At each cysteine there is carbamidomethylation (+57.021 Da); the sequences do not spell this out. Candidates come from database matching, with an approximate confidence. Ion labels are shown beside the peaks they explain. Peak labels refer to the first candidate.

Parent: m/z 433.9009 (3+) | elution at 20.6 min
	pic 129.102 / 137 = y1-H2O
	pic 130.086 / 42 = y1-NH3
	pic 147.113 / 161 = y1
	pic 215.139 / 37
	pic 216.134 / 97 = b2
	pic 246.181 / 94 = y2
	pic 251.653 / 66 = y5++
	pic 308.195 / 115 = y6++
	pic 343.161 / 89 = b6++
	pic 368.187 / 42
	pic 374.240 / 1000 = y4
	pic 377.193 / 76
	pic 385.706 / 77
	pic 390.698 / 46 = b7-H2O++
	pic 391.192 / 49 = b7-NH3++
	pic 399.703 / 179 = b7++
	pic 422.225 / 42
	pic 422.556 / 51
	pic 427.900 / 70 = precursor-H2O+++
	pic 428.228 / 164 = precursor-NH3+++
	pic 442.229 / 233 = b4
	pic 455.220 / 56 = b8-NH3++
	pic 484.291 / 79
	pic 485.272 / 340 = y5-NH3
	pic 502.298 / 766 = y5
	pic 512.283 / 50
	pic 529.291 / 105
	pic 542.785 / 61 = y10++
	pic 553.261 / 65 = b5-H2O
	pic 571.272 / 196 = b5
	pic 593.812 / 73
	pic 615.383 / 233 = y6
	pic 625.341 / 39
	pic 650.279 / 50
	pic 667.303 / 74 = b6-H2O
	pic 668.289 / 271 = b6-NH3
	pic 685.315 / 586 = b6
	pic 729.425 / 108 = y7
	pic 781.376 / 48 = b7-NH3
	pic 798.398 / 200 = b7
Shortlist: {"KSPEENLQGAVK": "very high"}
Formula: C55H94N16O20; Calculated monoisotopic mass: 1298.6830 Da; Mass error: -1.7 ppm; Residues the ladder does not order: K1-S2, P3-E4, G9-A10

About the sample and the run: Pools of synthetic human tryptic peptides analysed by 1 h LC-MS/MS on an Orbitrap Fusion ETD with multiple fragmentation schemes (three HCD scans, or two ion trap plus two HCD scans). Conditions of this sample: run type: standard. Dissociation method: HCD. Sample: chemically synthesised peptides.